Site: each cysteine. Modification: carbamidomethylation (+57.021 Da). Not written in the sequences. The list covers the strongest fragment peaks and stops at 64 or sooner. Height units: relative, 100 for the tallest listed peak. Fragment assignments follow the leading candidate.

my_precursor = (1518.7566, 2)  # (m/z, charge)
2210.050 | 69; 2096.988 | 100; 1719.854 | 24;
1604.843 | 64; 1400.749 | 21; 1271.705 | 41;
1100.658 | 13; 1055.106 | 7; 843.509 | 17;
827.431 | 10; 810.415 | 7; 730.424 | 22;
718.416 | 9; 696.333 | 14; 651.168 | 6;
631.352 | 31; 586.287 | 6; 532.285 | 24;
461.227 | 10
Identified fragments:
2096.988 → y20
2210.050 → y21
1604.843 → y16
1271.705 → y13
631.352 → y6
532.285 → y5
1719.854 → y17
730.424 → y7
1400.749 → y14
843.509 → y8
696.333 → b6-H2O
1100.658 → y11
827.431 → b7
810.415 → b7-NH3
586.287 → b5
Putative peptide: EQTLNQLLTEM(+15.99)DGFEGNTGVIVVAATNR (very likely)
Theoretical neutral mass: 3035.4870 Da; Error: +3.8 ppm; Intensity explained: 94%; Cleavages seen: 12 of 27; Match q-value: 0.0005; Precursor neutral mass: 3035.499 Da

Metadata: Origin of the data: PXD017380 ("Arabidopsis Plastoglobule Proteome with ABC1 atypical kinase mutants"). The analysed material came from Arabidopsis thaliana. The digesting enzyme was trypsin. MS used: Q Exactive.